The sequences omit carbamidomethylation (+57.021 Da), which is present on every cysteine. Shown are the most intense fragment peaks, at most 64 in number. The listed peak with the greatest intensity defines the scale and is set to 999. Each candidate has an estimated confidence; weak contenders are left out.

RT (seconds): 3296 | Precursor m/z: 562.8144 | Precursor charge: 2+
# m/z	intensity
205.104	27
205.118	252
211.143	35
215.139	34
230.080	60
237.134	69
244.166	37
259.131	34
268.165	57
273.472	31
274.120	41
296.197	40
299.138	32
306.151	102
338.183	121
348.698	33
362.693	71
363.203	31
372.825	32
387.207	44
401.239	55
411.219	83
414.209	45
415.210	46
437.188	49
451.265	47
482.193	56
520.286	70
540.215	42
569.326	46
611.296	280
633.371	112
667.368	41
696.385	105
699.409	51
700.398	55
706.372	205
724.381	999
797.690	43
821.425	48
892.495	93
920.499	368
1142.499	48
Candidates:
  VHTLCLPVVS [confident]
Modified residues: only the fixed ones; Calculated mass: 1123.6060 Da; Precursor mass error: +7.4 ppm; Explained intensity: 72%; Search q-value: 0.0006; Neutral mass: 1123.614 Da
Annotated peaks:
m/z 724.381: b6
m/z 920.499: b8
m/z 611.296: b5
m/z 205.118: y2
m/z 706.372: b6-H2O
m/z 338.183: b3
m/z 696.385: a6
m/z 306.151: b5^2+
m/z 411.219: b7^2+
m/z 362.693: b6^2+
m/z 237.134: b2
m/z 401.239: y4
m/z 821.425: b7
m/z 451.265: b4
m/z 387.207: int(LCL)
m/z 274.120: int(LC)
m/z 296.197: int(PVV)
m/z 211.143: int(LP)
m/z 215.139: int(TL)

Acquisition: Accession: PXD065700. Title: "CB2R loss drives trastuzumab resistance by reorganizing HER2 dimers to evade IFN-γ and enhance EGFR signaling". organism=Homo sapiens. The sample: strain: HEK293T; material: cells; genotype: HER2 and HA-CB2R overexpression. The protein sample was treated with trypsin for digestion. Instrument = Q Exactive; fragmentation = HCD.